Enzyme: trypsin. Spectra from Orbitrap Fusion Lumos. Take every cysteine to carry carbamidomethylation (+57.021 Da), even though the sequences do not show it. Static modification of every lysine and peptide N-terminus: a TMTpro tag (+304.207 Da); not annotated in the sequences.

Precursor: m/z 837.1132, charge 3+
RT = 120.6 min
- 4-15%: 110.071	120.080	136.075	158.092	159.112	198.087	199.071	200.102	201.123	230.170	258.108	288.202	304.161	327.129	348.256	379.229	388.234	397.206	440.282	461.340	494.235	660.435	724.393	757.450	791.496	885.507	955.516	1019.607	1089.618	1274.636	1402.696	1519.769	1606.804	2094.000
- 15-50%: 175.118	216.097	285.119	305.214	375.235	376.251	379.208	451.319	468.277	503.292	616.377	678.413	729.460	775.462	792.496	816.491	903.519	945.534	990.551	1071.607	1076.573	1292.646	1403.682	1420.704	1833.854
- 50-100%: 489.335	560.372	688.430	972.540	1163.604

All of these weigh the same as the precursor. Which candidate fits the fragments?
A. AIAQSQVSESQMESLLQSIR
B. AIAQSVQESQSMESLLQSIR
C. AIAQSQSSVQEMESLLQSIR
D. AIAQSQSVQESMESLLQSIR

Answer D: AIAQSQSVQESMESLLQSIR. In terms of matched b and y ions, the counts are 18 for A, 15 for B, 18 for C and 22 for D.

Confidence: 0.99
Marked peaks:
mz,ion
158.092,y1-NH3+
175.118,y1+
198.087,internal QS-H2O
200.102,internal AQ
201.123,internal SL
216.097,internal QS
258.108,internal QE
288.202,y2+
305.214,cleaved tag
348.256,a1+
375.235,y3+
376.251,b1+
461.340,a2+
489.335,b2+
503.292,y4+
560.372,b3+
616.377,y5+
660.435,a4+
688.430,b4+
729.460,y6+
757.450,b5-H2O+
775.462,b5+
816.491,y7+
885.507,b6-H2O+
903.519,b6+
945.534,y8+
972.540,b7-H2O+
990.551,b7+
1071.607,b8-H2O+
1076.573,y9+
1089.618,b8+
1163.604,y10+
1274.636,y11-H2O+
1292.646,y11+
1402.696,y12-H2O+
1403.682,y12-NH3+
1420.704,y12+
1519.769,y13+
1606.804,y14+